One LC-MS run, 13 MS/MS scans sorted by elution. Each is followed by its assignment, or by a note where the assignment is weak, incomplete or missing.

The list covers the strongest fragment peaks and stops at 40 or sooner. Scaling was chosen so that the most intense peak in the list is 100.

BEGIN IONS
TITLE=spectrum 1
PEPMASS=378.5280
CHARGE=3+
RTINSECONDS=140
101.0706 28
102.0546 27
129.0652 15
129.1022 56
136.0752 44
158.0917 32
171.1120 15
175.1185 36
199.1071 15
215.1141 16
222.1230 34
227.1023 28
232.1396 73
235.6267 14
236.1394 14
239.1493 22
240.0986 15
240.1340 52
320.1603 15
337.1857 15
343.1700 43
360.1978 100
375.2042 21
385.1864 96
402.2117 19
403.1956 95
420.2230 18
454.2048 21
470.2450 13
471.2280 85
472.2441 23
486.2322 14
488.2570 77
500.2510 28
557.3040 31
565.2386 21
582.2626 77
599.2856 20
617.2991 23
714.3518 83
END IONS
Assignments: 175.1185 (y1), 232.1396 (y2), 360.1978 (y3), 488.2570 (y4), 617.2991 (y5), 714.3518 (y6), 420.2230 (b3), 158.0917 (y1-NH3), 215.1141 (y2-NH3), 343.1700 (y3-NH3), 470.2450 (y4-H2O), 471.2280 (y4-NH3), 599.2856 (y5-H2O), 239.1493 (b2-H2O), 240.1340 (b2-NH3), 402.2117 (b3-H2O), 403.1956 (b3-NH3), 500.2510 (b4-NH3), 101.0706 (a1), 199.1071 (internal PE-CO), 227.1023 (internal PE), 102.0546 (immonium E), 136.0752 (immonium Y)
ID: QKYPEQQGR
Confidence: 99%
Cleavages seen: 6 of 8
Stretches of unproven order: Q1-Y3

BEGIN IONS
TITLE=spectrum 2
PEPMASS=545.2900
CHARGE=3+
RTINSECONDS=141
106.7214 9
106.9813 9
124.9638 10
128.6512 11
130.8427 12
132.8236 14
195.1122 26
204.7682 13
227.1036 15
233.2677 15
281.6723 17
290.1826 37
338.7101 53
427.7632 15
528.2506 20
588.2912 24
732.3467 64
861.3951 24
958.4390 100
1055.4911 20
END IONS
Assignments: 588.2912 (y5), 732.3467 (y7), 861.3951 (y8), 958.4390 (y9), 1055.4911 (y10), 528.2506 (y10^2+), 290.1826 (b5^2+), 338.7101 (b6^2+), 281.6723 (b5-NH3^2+), 195.1122 (internal PP)
ID: KKQPPPPESGPEQSK
Confidence: 90%
Cleavages seen: 5 of 14
Stretches of unproven order: K1-P5, S9-G10, P11-K15

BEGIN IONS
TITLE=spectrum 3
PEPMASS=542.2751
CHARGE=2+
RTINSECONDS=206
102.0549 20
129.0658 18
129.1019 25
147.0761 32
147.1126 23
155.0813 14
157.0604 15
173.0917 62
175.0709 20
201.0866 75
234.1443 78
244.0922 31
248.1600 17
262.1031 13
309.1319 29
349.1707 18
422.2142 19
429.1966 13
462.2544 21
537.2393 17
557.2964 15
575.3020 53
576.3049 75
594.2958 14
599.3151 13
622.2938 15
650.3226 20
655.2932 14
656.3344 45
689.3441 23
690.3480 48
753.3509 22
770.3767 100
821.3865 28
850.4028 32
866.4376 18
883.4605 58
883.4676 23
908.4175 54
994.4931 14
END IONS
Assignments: 147.1126 (y1), 234.1443 (y2), 349.1707 (y3), 462.2544 (y4), 599.3151 (y5), 656.3344 (y6), 770.3767 (y7), 883.4605 (y8), 201.0866 (b2), 622.2938 (b6), 850.4028 (b8), 129.1019 (y1-H2O), 753.3509 (y7-NH3), 866.4376 (y8-NH3), 994.4931 (y9-H2O), 173.0917 (a2), 594.2958 (a6), 309.1319 (internal NGH), 422.2142 (internal INGH), 102.0549 (immonium E)
ID: AEINGHIDSK
Confidence: 99%
Cleavages seen: 8 of 9
Stretches of unproven order: A1-E2

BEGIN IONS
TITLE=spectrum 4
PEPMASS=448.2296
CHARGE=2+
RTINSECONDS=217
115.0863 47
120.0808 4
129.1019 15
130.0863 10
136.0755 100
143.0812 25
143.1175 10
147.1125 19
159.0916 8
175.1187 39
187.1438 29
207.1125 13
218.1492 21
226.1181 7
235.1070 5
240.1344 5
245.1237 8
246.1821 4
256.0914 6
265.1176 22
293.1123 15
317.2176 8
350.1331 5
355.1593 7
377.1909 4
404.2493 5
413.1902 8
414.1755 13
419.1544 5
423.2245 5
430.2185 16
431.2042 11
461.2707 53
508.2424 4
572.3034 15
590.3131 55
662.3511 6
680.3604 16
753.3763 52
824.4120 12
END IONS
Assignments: 147.1125 (y1), 218.1492 (y2), 317.2176 (y3), 404.2493 (y4), 461.2707 (y5), 590.3131 (y6), 753.3763 (y7), 377.1909 (y7^2+), 824.4120 (y8), 143.0812 (b2), 129.1019 (y1-H2O), 130.0863 (y1-NH3), 572.3034 (y6-H2O), 115.0863 (a2), 207.1125 (internal AY-CO), 235.1070 (internal AY), 265.1176 (internal YE-CO), 293.1123 (internal YE), 350.1331 (internal YEG), 136.0755 (immonium Y)
ID: AAYEGSVAK
Confidence: 99%
Cleavages seen: 8 of 8
Stretches of unproven order: none

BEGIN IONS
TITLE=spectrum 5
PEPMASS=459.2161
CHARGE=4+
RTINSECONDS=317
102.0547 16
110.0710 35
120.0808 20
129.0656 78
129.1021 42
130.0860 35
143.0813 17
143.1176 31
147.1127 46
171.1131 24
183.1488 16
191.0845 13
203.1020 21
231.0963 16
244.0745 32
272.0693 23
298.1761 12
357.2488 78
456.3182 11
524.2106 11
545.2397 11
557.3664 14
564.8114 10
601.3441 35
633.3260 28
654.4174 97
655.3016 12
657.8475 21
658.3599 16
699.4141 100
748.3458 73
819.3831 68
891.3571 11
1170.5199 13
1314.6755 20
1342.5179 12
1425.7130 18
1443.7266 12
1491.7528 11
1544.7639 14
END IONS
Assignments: 147.1127 (y1), 357.2488 (y3), 456.3182 (y4), 557.3664 (y5), 654.4174 (y6), 564.8114 (y10^2+), 1314.6755 (y12), 657.8475 (y12^2+), 1443.7266 (y13), 1544.7639 (y14), 129.1021 (y1-H2O), 130.0860 (y1-NH3), 1425.7130 (y13-H2O), 272.0693 (b2-H2O), 102.0547 (a1), 298.1761 (internal PTV), 110.0710 (immonium H)
ID: EC[+57.0215]TEGEHAEHPTVPLK
Confidence: 99%
Cleavages seen: 9 of 15
Stretches of unproven order: E1-C2, G5-E6, H7-H10, P14-L15

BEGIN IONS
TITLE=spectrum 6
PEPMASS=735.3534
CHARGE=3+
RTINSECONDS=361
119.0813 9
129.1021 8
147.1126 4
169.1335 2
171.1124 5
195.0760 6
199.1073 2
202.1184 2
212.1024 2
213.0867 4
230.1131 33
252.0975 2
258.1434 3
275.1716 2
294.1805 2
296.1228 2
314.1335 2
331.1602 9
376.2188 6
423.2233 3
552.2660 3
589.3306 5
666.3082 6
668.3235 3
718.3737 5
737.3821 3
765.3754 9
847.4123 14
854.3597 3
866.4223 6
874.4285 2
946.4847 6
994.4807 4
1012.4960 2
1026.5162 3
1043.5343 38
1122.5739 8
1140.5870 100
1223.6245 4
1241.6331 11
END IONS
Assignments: 147.1126 (y1), 874.4285 (y8), 854.3597 (b8), 765.3754 (b14^2+), 129.1021 (y1-H2O)
ID: AKEEDSGHYTIVAQNEDAVK
Confidence: 60%

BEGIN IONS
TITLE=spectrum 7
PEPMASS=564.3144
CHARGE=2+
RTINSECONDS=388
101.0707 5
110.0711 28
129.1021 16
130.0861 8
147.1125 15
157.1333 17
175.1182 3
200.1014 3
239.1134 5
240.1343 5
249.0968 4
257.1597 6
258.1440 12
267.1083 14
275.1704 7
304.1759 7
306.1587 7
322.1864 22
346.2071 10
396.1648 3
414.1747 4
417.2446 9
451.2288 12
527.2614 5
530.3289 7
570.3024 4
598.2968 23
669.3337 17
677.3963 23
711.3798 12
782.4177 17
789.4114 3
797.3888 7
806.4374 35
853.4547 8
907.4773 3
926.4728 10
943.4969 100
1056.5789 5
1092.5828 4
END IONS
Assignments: 147.1125 (y1), 275.1704 (y2), 346.2071 (y3), 417.2446 (y4), 530.3289 (y5), 677.3963 (y6), 806.4374 (y7), 943.4969 (y8), 1056.5789 (y9), 322.1864 (b3), 451.2288 (b4), 598.2968 (b5), 711.3798 (b6), 782.4177 (b7), 853.4547 (b8), 129.1021 (y1-H2O), 130.0861 (y1-NH3), 257.1597 (y2-H2O), 258.1440 (y2-NH3), 789.4114 (y7-NH3), 926.4728 (y8-NH3), 304.1759 (b3-H2O), 157.1333 (a2), 570.3024 (a5), 200.1014 (internal AQ), 239.1134 (internal HE-CO), 249.0968 (internal HE-H2O), 267.1083 (internal HE), 396.1648 (internal HEF-H2O), 414.1747 (internal HEF), 527.2614 (internal IHEF), 101.0707 (immonium Q), 110.0711 (immonium H)
ID: AIHEFLAAQK
Confidence: 99%
Cleavages seen: 9 of 9
Stretches of unproven order: none

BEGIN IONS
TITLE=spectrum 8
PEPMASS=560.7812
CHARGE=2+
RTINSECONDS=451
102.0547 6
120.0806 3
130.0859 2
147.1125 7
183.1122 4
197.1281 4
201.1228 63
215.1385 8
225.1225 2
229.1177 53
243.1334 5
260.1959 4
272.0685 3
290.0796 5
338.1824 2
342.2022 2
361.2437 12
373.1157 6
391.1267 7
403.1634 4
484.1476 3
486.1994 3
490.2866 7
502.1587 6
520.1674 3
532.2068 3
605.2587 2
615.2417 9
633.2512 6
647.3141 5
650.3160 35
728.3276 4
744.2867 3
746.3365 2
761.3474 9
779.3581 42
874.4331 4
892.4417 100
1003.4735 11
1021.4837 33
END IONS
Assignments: 147.1125 (y1), 260.1959 (y2), 361.2437 (y3), 490.2866 (y4), 650.3160 (y5), 779.3581 (y6), 892.4417 (y7), 1021.4837 (y8), 229.1177 (b2), 342.2022 (b3), 130.0859 (y1-NH3), 761.3474 (y6-H2O), 874.4331 (y7-H2O), 1003.4735 (y8-H2O), 201.1228 (a2), 197.1281 (internal TI-H2O), 215.1385 (internal TI), 225.1225 (internal EL-H2O), 243.1334 (internal EL), 272.0685 (internal EC[+57.0215]-H2O), 290.0796 (internal EC[+57.0215]), 373.1157 (internal C[+57.0215]ET-H2O), 391.1267 (internal C[+57.0215]ET), 403.1634 (internal LEC[+57.0215]), 520.1674 (internal EC[+57.0215]ET), 532.2068 (internal ELEC[+57.0215]), 102.0547 (immonium E)
ID: VELEC[+57.0215]ETIK
Confidence: 99%
Cleavages seen: 8 of 8
Stretches of unproven order: none

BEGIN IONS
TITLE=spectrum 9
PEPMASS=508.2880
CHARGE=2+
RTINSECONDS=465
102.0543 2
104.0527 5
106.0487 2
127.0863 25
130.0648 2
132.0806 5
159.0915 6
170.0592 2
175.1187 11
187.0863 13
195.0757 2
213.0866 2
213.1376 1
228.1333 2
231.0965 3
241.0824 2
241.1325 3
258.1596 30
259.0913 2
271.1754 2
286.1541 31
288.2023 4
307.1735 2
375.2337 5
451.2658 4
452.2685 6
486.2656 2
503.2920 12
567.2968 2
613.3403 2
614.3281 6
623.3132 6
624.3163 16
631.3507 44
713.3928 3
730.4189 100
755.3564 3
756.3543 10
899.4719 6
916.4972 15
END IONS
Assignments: 175.1187 (y1), 288.2023 (y2), 375.2337 (y3), 503.2920 (y4), 631.3507 (y5), 730.4189 (y6), 916.4972 (y7), 286.1541 (b2), 271.1754 (y2-NH3), 486.2656 (y4-NH3), 613.3403 (y5-H2O), 614.3281 (y5-NH3), 307.1735 (y5-H2O^2+), 713.3928 (y6-NH3), 899.4719 (y7-NH3), 624.3163 (b5-NH3), 258.1596 (a2), 228.1333 (internal VQ), 159.0915 (immonium W)
ID: VWVQQSIR
Confidence: 99%
Cleavages seen: 7 of 7
Stretches of unproven order: none

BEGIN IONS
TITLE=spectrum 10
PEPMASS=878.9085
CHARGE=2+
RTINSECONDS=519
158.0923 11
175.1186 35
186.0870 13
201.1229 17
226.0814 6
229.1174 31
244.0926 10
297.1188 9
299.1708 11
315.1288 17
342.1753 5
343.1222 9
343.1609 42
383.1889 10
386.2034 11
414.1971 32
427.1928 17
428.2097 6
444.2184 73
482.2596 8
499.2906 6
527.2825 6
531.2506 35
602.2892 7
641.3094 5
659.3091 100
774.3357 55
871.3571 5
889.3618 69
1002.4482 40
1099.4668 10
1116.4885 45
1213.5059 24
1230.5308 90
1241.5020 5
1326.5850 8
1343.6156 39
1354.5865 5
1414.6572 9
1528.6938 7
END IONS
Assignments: 175.1186 (y1), 444.2184 (y4), 531.2506 (y5), 602.2892 (y6), 659.3091 (y7), 774.3357 (y8), 889.3618 (y9), 1002.4482 (y10), 1116.4885 (y11), 1230.5308 (y12), 1343.6156 (y13), 1414.6572 (y14), 1528.6938 (y15), 229.1174 (b2), 343.1609 (b3), 414.1971 (b4), 527.2825 (b5), 158.0923 (y1-NH3), 427.1928 (y4-NH3), 871.3571 (y9-H2O), 1099.4668 (y11-NH3), 1213.5059 (y12-NH3), 1326.5850 (y13-NH3), 201.1229 (a2), 386.2034 (a4), 186.0870 (internal NA), 226.0814 (internal EN-H2O), 244.0926 (internal EN), 297.1188 (internal ENA-H2O), 299.1708 (internal NAL), 315.1288 (internal ENA), 342.1753 (internal LNN), 428.2097 (internal ENAL)
ID: VENALNNLDDGASPGDR
Confidence: 99%
Cleavages seen: 13 of 16
Stretches of unproven order: V1-E2, P14-D16

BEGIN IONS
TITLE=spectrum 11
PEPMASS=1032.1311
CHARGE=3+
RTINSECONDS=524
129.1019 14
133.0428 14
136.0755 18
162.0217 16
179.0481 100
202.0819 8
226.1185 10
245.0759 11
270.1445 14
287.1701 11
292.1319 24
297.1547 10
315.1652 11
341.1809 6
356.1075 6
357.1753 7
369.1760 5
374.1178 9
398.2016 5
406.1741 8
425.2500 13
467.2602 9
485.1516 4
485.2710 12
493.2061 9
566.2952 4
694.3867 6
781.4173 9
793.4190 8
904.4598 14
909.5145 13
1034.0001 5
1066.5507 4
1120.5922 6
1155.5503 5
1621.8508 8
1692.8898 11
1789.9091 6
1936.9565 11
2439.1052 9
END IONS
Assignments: 179.0481 (y1), 292.1319 (y2), 406.1741 (y4), 493.2061 (y5), 485.2710 (b5), 781.4173 (b8), 909.5145 (b9), 1621.8508 (b17), 1692.8898 (b18), 904.4598 (b19^2+), 1936.9565 (b20), 2439.1052 (b24), 467.2602 (b5-H2O), 1789.9091 (b19-H2O), 202.0819 (internal SGG), 226.1185 (internal PQ), 245.0759 (internal DE), 270.1445 (internal PAT), 297.1547 (internal PQA), 315.1652 (internal ATAA), 341.1809 (internal KPD), 356.1075 (internal DEE-H2O), 357.1753 (internal SPAT), 369.1760 (internal PDGV), 374.1178 (internal DEE), 398.2016 (internal ATPQ), 425.2500 (internal PQAK), 566.2952 (internal PATPQA), 133.0428 (immonium C(cam)), 136.0755 (immonium Y)
ID: KSPATPQAKPDGVTATAADEEEDEYSGGLC[+57.0215]
Confidence: 90%
Cleavages seen: 12 of 29
Stretches of unproven order: K1-T5, P6-A8, P10-A17, E21-E24

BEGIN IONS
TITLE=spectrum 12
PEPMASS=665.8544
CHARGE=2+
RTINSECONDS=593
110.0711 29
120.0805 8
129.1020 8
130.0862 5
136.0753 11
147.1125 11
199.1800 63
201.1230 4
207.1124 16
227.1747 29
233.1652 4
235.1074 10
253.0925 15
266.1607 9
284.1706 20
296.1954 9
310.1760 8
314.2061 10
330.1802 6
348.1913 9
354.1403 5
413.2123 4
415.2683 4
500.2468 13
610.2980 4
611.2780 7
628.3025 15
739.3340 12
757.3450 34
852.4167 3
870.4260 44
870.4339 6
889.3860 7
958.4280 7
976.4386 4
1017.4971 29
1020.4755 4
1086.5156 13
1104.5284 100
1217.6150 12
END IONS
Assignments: 147.1125 (y1), 284.1706 (y2), 413.2123 (y3), 500.2468 (y4), 628.3025 (y5), 757.3450 (y6), 870.4339 (y7), 1017.4971 (y8), 1104.5284 (y9), 1217.6150 (y10), 227.1747 (b2), 314.2061 (b3), 129.1020 (y1-H2O), 130.0862 (y1-NH3), 266.1607 (y2-H2O), 610.2980 (y5-H2O), 611.2780 (y5-NH3), 739.3340 (y6-H2O), 852.4167 (y7-H2O), 1086.5156 (y9-H2O), 296.1954 (b3-H2O), 199.1800 (a2), 201.1230 (internal LS), 207.1124 (internal SF-CO), 235.1074 (internal SF), 330.1802 (internal LSF-H2O), 348.1913 (internal LSF), 354.1403 (internal SEH), 110.0711 (immonium H), 120.0805 (immonium F)
ID: LLSFLEQSEHK
Confidence: 99%
Cleavages seen: 10 of 10
Stretches of unproven order: none

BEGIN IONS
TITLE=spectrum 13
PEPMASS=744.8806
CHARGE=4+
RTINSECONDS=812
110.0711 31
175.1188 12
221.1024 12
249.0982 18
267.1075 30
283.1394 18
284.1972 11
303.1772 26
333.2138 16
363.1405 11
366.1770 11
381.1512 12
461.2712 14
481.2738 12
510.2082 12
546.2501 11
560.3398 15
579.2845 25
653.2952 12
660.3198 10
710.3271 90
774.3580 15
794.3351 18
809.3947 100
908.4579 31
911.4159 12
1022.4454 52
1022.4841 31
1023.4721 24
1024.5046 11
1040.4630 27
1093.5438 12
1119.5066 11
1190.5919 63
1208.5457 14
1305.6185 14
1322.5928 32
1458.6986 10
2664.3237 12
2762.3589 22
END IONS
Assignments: 1458.6986 (y14), 2762.3589 (y27), 284.1972 (a3), 110.0711 (immonium H)
ID: ITPPSSPHSLTSTLVSLGHEEALEMAGSK
Confidence: 60%
Probably mixed in: EHNFFHLDPANVVMFEQR (3+, m/z 744.02): 175.1188 (y1), 267.1075 (b2), 303.1772 (y2), 381.1512 (b3), 579.2845 (y4), 710.3271 (y5), 809.3947 (y6), 1040.4630 (b8), 1093.5438 (y9), 1190.5919 (y10), 1208.5457 (b10), 1305.6185 (y11), 1322.5928 (b11)

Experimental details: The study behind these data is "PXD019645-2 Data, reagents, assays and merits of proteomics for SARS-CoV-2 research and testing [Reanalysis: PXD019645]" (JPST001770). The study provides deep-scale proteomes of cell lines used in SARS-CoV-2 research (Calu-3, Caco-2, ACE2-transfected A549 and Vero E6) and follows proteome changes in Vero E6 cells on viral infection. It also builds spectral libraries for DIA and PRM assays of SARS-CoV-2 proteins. Proteins were proteolysed with trypsin. The instrument in this experiment was Orbitrap Fusion Lumos.